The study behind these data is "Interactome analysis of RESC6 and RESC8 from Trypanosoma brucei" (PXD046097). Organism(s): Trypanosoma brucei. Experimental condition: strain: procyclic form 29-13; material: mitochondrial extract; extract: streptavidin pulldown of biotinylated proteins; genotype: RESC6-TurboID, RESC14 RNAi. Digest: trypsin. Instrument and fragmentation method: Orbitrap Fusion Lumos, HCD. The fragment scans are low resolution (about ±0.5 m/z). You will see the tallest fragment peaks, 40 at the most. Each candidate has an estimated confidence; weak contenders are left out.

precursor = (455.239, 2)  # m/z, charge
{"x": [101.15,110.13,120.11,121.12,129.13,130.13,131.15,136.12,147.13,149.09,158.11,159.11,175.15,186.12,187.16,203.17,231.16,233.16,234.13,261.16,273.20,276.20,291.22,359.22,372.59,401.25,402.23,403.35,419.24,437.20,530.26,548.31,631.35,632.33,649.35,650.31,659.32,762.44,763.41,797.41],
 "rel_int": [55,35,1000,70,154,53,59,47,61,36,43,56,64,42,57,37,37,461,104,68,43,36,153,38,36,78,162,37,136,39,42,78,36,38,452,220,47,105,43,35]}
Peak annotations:
  147.13 y1
  234.13 y2
  291.22 y3
  419.24 y4
  548.31 y5
  649.35 y6
  762.44 y7
  261.16 b2
  763.41 b7
  129.13 y1-H2O
  273.20 y3-H2O
  401.25 y4-H2O
  402.23 y4-NH3
  530.26 y5-H2O
  631.35 y6-H2O
  632.33 y6-NH3
  659.32 b6-NH3
  233.16 a2
  403.35 y4-NH3 isotope
  650.31 y6 isotope
Leading candidate: FLTEQGSK [very strong]
Modifications: none | Chemical formula: C40H64N10O14 | Monoisotopic mass: 908.4603 Da | Explained intensity: 57% | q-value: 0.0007 | Species: Trypanosoma brucei | Measured neutral mass: 908.463 Da